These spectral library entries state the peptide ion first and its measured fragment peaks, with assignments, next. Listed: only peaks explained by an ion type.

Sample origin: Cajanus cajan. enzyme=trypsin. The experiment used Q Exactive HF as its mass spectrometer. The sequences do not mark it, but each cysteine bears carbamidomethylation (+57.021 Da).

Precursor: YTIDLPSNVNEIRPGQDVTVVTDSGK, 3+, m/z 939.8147
136.076 23 immonium Y
147.113 7 y1
201.123 15 int(VT)
204.135 6 y2
229.118 6 int(ID)
237.123 23 a2
247.107 15 b2-H2O
265.119 25 b2
291.167 28 y3
330.166 20 int(TID)
360.193 6 b3-H2O
398.203 6 int(PSNV)
406.193 15 y4
475.219 19 b4-H2O
493.228 35 b4
507.240 34 y5
606.310 21 b5
705.380 4 y7
806.427 6 y8
905.494 5 y9
1058.038 15 y20^2+
1097.563 7 b20-H2O^2+
1098.054 16 b20-NH3^2+
1106.565 100 b20^2+
1163.113 5 y22^2+
1302.652 12 y13
1307.641 7 b24^2+
ID confidence: 0.99